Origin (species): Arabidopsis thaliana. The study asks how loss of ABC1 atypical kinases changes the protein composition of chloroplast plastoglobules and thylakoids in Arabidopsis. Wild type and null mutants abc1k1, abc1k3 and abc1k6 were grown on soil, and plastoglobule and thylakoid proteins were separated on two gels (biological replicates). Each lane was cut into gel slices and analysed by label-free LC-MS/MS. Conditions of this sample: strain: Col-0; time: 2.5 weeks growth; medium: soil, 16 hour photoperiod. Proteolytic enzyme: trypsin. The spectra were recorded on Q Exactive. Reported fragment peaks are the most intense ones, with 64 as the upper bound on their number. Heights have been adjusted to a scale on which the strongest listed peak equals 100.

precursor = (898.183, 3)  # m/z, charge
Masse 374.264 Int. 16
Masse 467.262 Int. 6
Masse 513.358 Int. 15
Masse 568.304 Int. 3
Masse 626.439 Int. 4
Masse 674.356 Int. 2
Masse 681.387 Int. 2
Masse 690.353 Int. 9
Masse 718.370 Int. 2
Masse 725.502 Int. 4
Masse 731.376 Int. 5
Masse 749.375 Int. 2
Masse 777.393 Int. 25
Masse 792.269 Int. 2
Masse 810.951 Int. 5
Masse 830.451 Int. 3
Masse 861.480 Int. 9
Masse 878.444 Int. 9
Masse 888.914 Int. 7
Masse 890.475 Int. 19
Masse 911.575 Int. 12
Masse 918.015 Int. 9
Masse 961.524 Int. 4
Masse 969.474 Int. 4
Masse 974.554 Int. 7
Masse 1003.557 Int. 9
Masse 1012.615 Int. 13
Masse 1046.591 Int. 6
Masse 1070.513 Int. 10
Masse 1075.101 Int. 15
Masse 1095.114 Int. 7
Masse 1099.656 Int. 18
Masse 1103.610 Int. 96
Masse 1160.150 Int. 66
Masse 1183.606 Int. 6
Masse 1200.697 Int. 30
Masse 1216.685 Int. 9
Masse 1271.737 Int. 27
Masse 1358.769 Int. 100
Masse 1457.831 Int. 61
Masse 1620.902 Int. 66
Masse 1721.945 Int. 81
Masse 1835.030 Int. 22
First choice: FLILGGGSLLTYVSATSTGEVLPIKR [almost certain, 99%]
Modified residues: none | Formula: C124H206N30O36 | Calculated monoisotopic mass: 2691.5211 Da | Bond coverage: 19 of 25 | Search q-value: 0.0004 | Source protein: Photosystem I reaction center subunit VI-1, chloroplastic (PSAH1, Q9SUI7) | Organism: Arabidopsis thaliana | Precursor neutral mass: 2691.527 Da
Fragment matches:
  513.358 y4+
  626.439 y5+
  725.502 y6+
  911.575 y8+
  1012.615 y9+
  1099.656 y10+
  1200.697 y11+
  1271.737 y12+
  1358.769 y13+
  1457.831 y14+
  1620.902 y15+
  810.951 y15++
  1721.945 y16+
  861.480 y16++
  1835.030 y17+
  918.015 y17++
  974.554 y18++
  1046.591 y20++
  1075.101 y21++
  1103.610 y22++
  1160.150 y23++
  1216.685 y24++
  1095.114 y22-NH3++